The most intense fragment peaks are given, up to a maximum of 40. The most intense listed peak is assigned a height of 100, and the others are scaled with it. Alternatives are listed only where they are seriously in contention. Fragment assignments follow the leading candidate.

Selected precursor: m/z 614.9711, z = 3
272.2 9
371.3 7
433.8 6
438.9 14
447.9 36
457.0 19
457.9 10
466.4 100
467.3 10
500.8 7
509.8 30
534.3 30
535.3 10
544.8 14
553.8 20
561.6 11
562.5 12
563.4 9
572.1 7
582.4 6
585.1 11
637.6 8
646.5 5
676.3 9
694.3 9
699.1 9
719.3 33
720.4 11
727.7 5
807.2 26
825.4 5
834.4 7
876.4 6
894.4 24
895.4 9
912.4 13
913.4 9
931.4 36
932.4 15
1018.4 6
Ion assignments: {"272.2": "y2", "371.3": "y3", "534.3": "y4", "719.3": "y6", "834.4": "y7", "931.4": "y8", "466.4": "y8++", "1018.4": "y9", "509.8": "y9++", "699.1": "y12++", "807.2": "y14++", "572.1": "y15+++", "825.4": "b7", "912.4": "b8", "457.0": "b8++", "500.8": "y9-H2O++", "694.3": "b6-H2O", "894.4": "b8-H2O", "447.9": "b8-H2O++", "553.8": "b10-H2O++", "582.4": "b11-H2O++", "646.5": "b12-H2O++", "535.3": "y4 13C", "720.4": "y6 13C", "895.4": "b8-H2O 13C", "913.4": "b8 13C", "932.4": "y8 13C"}
ID: ETTDKHLSPDGQYVPR
Probability correct: 0.99
Modified residues: none
Theoretical neutral mass: 1841.8908 Da
Mass error: +0.4 ppm
Intensity explained: 80%
Backbone bonds with an ion: 10 of 15
Protein match: Anterior gradient protein 2 homolog (AGR2, O95994)
Observed mass: 1841.891 Da
Order not shown by the fragments: T3-D4, K5-L7, G11-Q12, P15-R16

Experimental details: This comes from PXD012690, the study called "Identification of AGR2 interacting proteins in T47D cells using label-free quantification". The analysed material came from Homo sapiens. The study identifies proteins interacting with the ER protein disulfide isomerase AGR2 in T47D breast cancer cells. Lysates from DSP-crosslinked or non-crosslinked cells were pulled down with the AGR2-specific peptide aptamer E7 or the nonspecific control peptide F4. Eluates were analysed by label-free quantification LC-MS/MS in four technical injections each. Sample conditions: strain: T47D; material: cell lysate pull-down eluate; medium: DMEM high glucose with 10% fetal bovine serum. The peptides result from digestion with trypsin. MS/MS on LTQ Orbitrap Velos, fragmentation by CID. Low-resolution MS/MS; allow 0.5 m/z on fragment masses.